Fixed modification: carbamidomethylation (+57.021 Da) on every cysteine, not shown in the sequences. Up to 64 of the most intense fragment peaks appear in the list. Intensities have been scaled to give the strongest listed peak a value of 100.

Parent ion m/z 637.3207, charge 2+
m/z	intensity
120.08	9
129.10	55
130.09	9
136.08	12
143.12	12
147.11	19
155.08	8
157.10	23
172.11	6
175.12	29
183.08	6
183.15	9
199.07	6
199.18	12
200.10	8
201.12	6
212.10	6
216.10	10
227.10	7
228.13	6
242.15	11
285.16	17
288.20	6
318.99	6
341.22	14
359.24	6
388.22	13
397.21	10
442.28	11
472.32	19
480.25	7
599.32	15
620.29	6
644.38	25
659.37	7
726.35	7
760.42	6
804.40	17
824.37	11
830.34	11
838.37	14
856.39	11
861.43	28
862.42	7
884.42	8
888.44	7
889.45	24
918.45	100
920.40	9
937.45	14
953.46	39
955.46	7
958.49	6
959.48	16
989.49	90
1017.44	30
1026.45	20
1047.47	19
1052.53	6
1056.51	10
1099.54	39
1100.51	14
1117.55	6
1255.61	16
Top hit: GVQAGGCGDLAIR (secure, 99%)
Theoretical neutral mass: 1272.6245 Da
Precursor error: +1.9 ppm
Intensity explained: 48%
From protein: (S)-3-amino-2-methylpropionate transaminase (g.39442, A0A1B6FKA1)
Position in protein: 459-471
Precursor neutral mass: 1272.627 Da
Order taken from the database: G1-V2, G8-D9
Annotated peaks:
120.08	9	n/a
129.10	55	a2
130.09	9	n/a
136.08	12	n/a
143.12	12	n/a
147.11	19	n/a
155.08	8	n/a
157.10	23	b2
172.11	6	int(QA-CO)
175.12	29	y1
183.08	6	n/a
183.15	9	n/a
199.07	6	n/a
199.18	12	n/a
200.10	8	int(QA)
201.12	6	n/a
212.10	6	n/a
216.10	10	n/a
227.10	7	n/a
228.13	6	int(VQ)
242.15	11	n/a
285.16	17	b3
288.20	6	y2
318.99	6	n/a
341.22	14	n/a
359.24	6	y3
388.22	13	n/a
397.21	10	n/a
442.28	11	n/a
472.32	19	y4
480.25	7	n/a
599.32	15	n/a
620.29	6	n/a
644.38	25	y6
659.37	7	n/a
726.35	7	n/a
760.42	6	n/a
804.40	17	y7
824.37	11	n/a
830.34	11	n/a
838.37	14	n/a
856.39	11	n/a
861.43	28	y8
862.42	7	n/a
884.42	8	n/a
888.44	7	n/a
889.45	24	n/a
918.45	100	y9
920.40	9	n/a
937.45	14	n/a
953.46	39	n/a
955.46	7	n/a
958.49	6	n/a
959.48	16	n/a
989.49	90	y10
1017.44	30	n/a
1026.45	20	n/a
1047.47	19	n/a
1052.53	6	n/a
1056.51	10	n/a
1099.54	39	b12
1100.51	14	y11-NH3
1117.55	6	y11
1255.61	16	n/a

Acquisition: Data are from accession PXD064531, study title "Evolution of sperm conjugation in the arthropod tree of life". The protease here was trypsin. What were the spectra measured on? Orbitrap Fusion Lumos.